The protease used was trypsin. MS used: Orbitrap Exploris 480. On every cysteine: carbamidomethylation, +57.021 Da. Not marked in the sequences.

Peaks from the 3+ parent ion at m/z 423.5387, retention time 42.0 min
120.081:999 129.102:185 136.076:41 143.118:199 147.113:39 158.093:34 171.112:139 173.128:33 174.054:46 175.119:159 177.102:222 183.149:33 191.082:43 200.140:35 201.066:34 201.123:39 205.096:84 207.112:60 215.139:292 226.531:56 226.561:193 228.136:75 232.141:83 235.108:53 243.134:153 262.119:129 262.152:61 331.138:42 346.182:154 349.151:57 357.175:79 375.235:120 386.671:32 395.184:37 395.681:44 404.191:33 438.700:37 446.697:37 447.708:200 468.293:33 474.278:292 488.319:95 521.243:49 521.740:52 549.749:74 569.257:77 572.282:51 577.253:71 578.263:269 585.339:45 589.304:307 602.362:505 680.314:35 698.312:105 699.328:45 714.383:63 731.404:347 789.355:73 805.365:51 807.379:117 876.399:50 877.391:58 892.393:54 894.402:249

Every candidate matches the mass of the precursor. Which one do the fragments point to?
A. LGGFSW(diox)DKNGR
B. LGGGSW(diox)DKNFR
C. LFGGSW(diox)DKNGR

Answer A: LGGFSW(diox)DKNGR.

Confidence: 0.90
Explained peaks: imm. F 120.08, a2+ 143.12, y1-NH3+ 158.09, b2+ 171.11, y1+ 175.12, GF-CO internal 177.10, a3+ 200.14, GF internal 205.10, FS-CO internal 207.11, b3+ 228.14, y2+ 232.14, FS internal 235.11, GGF internal 262.12, y3+ 346.18, GGFS internal 349.15, y6-H2O++ 395.18, y6-NH3++ 395.68, y6++ 404.19, y7-H2O++ 438.70, y7++ 447.71, y4+ 474.28, y8++ 521.24, y8++ M+1 521.74, y9++ 549.75, y10-H2O++ 569.26, y5-NH3+ 572.28, y10++ 578.26, y5+ 589.30, b6+ 680.31, y6-H2O+ 789.36, y6+ 807.38, y7-H2O+ 876.40, y7-NH3+ 877.39, y7+ 894.40